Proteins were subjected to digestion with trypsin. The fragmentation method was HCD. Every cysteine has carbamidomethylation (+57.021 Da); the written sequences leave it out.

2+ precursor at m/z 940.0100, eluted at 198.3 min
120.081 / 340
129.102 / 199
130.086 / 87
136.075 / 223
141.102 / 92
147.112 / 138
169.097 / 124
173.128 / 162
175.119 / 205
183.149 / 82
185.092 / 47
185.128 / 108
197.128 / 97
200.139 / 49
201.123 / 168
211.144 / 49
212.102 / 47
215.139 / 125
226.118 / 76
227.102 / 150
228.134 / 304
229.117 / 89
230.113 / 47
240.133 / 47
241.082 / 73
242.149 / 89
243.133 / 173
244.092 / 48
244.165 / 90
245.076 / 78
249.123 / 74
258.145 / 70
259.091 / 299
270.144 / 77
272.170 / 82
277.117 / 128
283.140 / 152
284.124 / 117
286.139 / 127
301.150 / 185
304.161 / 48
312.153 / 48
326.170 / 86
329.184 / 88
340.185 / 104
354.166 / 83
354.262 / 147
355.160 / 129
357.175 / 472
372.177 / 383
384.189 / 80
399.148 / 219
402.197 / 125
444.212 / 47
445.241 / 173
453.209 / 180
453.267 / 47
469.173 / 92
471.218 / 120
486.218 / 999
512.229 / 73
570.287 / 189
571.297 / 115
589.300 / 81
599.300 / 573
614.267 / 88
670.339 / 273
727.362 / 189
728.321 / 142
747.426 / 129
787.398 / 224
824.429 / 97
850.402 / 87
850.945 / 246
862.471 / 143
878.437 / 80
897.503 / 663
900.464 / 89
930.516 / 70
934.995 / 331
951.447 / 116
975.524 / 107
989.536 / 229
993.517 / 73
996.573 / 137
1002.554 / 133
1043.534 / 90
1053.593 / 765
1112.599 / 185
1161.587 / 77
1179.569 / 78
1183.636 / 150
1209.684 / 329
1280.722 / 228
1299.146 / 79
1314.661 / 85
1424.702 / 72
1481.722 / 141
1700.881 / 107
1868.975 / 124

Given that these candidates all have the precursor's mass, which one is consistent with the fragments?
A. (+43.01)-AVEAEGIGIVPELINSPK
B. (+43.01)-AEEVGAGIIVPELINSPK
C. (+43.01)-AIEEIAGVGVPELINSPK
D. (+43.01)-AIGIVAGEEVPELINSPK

The answer is (+43.01)-AIEEIAGVGVPELINSPK, option C. Matches (b and y ions) = 5 for A, 6 for B, 14 for C and 6 for D.

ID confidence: 99%
Peak identities: 129.102 y1-18, 130.086 y1-17, 147.112 y1, 200.139 a2, 228.134 b2, 242.149 int(IAG), 244.165 y2, 326.170 int(VPE), 329.184 a3, 340.185 int(PEL), 354.166 int(IEE-18), 357.175 b3, 372.177 int(IEE), 445.241 y4, 453.267 int(PELI), 486.218 b4, 599.300 b5, 670.339 b6, 727.362 b7, 897.503 y8, 996.573 y9, 1053.593 y10, 1209.684 y12, 1280.722 y13